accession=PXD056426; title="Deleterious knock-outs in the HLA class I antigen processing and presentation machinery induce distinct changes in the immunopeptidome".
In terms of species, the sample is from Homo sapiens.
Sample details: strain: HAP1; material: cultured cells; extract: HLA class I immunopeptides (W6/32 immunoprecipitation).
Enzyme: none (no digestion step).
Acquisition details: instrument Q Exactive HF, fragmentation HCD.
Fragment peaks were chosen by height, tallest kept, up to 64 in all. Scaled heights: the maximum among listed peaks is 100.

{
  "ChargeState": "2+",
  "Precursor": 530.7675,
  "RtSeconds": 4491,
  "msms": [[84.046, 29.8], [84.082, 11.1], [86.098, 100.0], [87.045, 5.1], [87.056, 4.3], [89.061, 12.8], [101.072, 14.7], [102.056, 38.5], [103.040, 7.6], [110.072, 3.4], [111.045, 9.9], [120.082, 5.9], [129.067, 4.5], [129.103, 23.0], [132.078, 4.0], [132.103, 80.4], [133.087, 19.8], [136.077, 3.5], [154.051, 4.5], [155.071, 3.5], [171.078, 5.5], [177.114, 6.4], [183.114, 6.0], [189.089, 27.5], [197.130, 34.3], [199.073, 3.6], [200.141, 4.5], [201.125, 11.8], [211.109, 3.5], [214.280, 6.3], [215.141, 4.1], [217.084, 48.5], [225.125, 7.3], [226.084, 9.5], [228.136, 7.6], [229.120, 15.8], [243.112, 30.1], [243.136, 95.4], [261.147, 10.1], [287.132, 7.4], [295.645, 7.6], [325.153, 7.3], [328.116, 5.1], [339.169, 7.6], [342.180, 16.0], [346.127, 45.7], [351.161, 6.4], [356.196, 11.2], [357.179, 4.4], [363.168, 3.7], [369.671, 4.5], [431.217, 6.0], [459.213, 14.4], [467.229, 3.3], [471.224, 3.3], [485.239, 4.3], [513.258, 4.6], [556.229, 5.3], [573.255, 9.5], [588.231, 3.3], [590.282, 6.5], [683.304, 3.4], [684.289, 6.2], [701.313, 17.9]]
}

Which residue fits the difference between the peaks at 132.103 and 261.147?
The step is 129.044; glutamate (E) has residue mass 129.043 and matches it.

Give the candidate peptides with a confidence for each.
SEEINQVEL
Est. probability: 99%
Alternatives: nothing close

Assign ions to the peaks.
84.046 is imm(E-H2O), 86.098 is imm(L/I), 87.056 is imm(N), 101.072 is imm(Q), 102.056 is imm(E), 132.103 is y(1), 189.089 is a(2), 199.073 is b(2)-H2O, 200.141 is IN-CO internal, 201.125 is VE-CO internal, 211.109 is VE-H2O internal, 217.084 is b(2), 228.136 is IN internal, 229.120 is VE internal, 243.112 is NQ internal, 243.136 is y(2)-H2O, 261.147 is y(2), 328.116 is b(3)-H2O, 339.169 is EIN-H2O internal, 342.180 is NQV internal, 346.127 is b(3), 356.196 is INQ internal, 357.179 is EIN internal, 431.217 is a(4), 459.213 is b(4), 471.224 is NQVE internal, 485.239 is EINQ internal, 556.229 is b(5)-NH3, 573.255 is b(5), 683.304 is b(6)-H2O, 684.289 is b(6)-NH3, 701.313 is b(6)

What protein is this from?
SH3 domain-binding protein 5-like (SH3BP5L, Q7L8J4), residues 71 to 79.

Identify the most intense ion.
The identity of the m/z 86.098 peak is imm(L/I): the immonium ion of leucine or isoleucine.

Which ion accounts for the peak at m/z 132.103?
You are looking at y(1) at m/z 132.103, which corresponds to the last residue (L), charge 1+.